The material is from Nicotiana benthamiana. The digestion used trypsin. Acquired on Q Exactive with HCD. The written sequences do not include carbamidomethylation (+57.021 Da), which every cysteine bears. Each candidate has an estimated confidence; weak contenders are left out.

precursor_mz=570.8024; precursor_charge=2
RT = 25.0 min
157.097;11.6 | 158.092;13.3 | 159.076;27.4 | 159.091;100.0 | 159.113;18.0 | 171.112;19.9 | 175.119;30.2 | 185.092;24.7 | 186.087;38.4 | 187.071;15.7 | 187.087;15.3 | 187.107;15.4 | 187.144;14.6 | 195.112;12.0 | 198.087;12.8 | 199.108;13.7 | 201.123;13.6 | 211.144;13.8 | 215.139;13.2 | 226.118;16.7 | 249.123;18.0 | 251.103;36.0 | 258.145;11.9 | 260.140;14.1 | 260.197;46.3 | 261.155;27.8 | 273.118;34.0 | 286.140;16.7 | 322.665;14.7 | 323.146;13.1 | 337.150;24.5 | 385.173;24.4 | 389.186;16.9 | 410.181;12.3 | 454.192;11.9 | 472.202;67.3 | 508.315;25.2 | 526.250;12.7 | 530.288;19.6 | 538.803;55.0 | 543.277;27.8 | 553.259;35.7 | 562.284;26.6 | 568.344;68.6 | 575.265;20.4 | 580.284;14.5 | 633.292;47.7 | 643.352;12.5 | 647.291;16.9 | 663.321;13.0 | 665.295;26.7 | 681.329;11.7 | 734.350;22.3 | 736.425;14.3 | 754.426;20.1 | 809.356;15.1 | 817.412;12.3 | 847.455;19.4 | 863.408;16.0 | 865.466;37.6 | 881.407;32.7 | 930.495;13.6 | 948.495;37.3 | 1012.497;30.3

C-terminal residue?
Residue: lysine (K).

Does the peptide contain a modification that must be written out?
Modified: yes (oxidation on M2).

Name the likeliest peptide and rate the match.
  KM(ox)ELDTFLK - almost certain, 99%

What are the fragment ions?
y2 at 260.20, y4 at 508.32, p-CH4SO++ at 538.80, p-NH3++ at 562.28, b5 at 633.29, y6 at 736.43, b7-CH4SO at 817.41, y7-H2O at 847.46, y7 at 865.47, b7 at 881.41, b8-CH4SO at 930.50, y8 at 1012.50

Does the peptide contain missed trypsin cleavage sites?
Yes; the enzyme missed 1, after K1.

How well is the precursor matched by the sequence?
The error is +0.5 ppm relative to the theoretical m/z of 570.8021.

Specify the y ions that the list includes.
y2, y4, y6, y7 and y8.